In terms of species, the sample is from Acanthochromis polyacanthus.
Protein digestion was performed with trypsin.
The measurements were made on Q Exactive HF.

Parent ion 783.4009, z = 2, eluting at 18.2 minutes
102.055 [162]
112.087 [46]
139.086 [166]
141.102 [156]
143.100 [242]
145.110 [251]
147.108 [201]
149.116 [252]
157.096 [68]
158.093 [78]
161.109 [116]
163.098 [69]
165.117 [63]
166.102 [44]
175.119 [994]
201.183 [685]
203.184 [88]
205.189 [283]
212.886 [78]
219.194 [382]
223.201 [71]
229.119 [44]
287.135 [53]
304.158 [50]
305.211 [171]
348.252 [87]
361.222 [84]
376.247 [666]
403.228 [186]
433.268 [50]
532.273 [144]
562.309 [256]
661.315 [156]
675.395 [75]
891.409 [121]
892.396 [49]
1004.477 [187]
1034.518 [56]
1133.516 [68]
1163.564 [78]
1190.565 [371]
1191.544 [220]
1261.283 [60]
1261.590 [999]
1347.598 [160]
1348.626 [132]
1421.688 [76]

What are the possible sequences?
[iTRAQ8plex]-AGELTEEEVER
Match probability: 99%

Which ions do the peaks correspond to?
* 175.12 = y1+
* 304.16 = y2+
* 403.23 = y3+
* 532.27 = y4+
* 661.32 = y5+
* 891.41 = y7+
* 1004.48 = y8+
* 1133.52 = y9+
* 1190.57 = y10+
* 376.25 = b1+
* 433.27 = b2+
* 562.31 = b3+
* 675.40 = b4+
* 1034.52 = b7+
* 1163.56 = b8+
* 158.09 = y1-NH3+
* 287.14 = y2-NH3+
* 348.25 = a1+
* 102.06 = imm. E
* 112.09 = imm. R-NH3
* 305.21 = intact tag

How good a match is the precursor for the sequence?
The calculated m/z comes out at 783.4016, for an error of -0.9 ppm.

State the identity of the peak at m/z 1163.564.
That peak, m/z 1163.564, is b8+: the first 8 residues (AGELTEEE), charge 1+.